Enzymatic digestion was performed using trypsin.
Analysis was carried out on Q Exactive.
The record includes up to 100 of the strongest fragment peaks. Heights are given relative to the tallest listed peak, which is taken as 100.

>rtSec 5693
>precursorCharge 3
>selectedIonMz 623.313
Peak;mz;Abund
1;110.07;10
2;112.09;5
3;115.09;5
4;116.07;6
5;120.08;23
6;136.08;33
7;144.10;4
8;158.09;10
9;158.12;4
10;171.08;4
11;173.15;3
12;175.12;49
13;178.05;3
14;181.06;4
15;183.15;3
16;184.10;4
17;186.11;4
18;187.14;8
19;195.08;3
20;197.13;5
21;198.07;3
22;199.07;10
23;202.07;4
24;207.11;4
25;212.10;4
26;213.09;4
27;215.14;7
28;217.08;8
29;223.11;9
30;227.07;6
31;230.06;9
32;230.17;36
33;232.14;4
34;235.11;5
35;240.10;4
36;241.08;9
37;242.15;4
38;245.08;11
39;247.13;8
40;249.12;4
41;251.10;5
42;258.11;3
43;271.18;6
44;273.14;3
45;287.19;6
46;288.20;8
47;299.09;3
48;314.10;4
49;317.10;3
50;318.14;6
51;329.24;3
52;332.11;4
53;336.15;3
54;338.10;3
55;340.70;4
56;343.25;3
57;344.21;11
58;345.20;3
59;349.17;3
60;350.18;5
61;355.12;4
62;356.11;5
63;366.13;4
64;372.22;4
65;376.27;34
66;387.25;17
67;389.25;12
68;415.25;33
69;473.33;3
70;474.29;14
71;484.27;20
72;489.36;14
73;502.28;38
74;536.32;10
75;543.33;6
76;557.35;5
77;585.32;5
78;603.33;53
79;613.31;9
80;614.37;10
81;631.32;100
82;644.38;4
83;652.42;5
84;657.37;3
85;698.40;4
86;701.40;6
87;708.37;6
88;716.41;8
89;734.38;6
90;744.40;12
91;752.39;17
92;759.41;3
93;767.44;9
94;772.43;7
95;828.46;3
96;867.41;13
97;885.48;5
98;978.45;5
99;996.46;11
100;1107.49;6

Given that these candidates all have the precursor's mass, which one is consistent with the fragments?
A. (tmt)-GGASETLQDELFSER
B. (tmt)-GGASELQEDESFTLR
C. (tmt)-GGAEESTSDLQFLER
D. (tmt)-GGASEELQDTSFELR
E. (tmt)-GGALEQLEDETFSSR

B

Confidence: confident, 99%
What each peak is:
112.09,immonium R-NH3
120.08,immonium F
158.09,y1-NH3
175.12,y1
187.14,internal TL-CO
197.13,internal TL-H2O
199.07,internal SE-H2O
207.11,internal SF-CO
215.14,internal TL
217.08,internal SE
227.07,internal ED-H2O
230.17,intact tag
235.11,internal SF
240.10,internal QE-H2O
242.15,internal LQ
245.08,internal ED
249.12,internal FT
258.11,internal QE
271.18,y2-NH3
287.19,b1
288.20,y2
314.10,internal DES-H2O
318.14,internal SFT-H2O
332.11,internal DES
336.15,internal SFT
344.21,b2
372.22,y3-NH3
387.25,a3
389.25,y3
415.25,b3
474.29,a4
484.27,b4-H2O
502.28,b4
536.32,y4
603.33,a5
613.31,b5-H2O
631.32,b5
716.41,a6
734.38,y6-H2O
744.40,b6
752.39,y6
867.41,y7
978.45,y8-H2O
996.46,y8
1107.49,y9-NH3